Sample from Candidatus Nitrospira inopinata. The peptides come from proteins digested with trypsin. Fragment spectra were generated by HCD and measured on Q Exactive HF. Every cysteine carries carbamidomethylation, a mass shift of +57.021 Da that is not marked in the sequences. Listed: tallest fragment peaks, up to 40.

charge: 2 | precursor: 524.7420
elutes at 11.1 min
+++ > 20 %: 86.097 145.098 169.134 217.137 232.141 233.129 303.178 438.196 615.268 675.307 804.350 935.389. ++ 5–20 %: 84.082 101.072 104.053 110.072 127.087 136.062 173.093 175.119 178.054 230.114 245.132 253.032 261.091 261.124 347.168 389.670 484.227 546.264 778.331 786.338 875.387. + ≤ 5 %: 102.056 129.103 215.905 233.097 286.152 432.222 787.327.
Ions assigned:
y1 175.119
y2 303.178
y3 432.222
y4 546.264
y5 675.307
y6 804.350
y7 935.389
b2 245.132
y2-NH3 286.152
y6-H2O 786.338
y6-NH3 787.327
a2 217.137
internal-ME-CO 233.097
internal-ME 261.091
imm L/I 86.097
imm Q 101.072
imm E 102.056
imm M 104.053
Best candidate: LMEENEQR (99%)
Chemical formula: C41H69N13O17S | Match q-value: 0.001 | Protein: ATP synthase subunit b (atpF, A0A0S4KST1) | Location: 92-99 | Species: Candidatus Nitrospira | Observed mass: 1047.469 Da